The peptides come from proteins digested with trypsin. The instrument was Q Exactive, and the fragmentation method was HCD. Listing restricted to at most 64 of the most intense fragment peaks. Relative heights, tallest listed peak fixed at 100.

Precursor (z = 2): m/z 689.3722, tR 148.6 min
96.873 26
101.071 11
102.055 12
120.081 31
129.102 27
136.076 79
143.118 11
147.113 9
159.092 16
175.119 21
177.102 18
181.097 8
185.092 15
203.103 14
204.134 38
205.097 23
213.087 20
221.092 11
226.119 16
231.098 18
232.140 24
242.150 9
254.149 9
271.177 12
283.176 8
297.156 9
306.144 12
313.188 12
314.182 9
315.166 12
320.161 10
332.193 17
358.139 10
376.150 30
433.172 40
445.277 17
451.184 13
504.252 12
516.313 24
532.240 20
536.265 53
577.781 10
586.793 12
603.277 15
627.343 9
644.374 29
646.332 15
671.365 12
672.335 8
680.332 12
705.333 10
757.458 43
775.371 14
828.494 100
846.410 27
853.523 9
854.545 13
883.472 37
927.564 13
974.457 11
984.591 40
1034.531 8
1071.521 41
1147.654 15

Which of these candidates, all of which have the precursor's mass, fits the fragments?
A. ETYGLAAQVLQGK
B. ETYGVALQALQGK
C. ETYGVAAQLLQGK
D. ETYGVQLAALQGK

The answer is B.

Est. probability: 0.99
Identified fragments: {"immonium Q": 101.071, "a1": 102.055, "y1-H2O": 129.102, "immonium Y": 136.076, "y1": 147.113, "a2": 203.103, "y2": 204.134, "b2-H2O": 213.087, "int(YG)": 221.092, "b2": 231.098, "int(LQ)": 242.150, "int(ALQ)": 313.188, "y3-H2O": 314.182, "y3-NH3": 315.166, "int(YGV)": 320.161, "y3": 332.193, "b3-H2O": 376.150, "b4-H2O": 433.172, "y4": 445.277, "b4": 451.184, "y5": 516.313, "b5-H2O": 532.240, "b6-H2O": 603.277, "y6-NH3": 627.343, "y6": 644.374, "y7": 757.458, "y8": 828.494, "y9": 927.564, "y10": 984.591, "y11": 1147.654}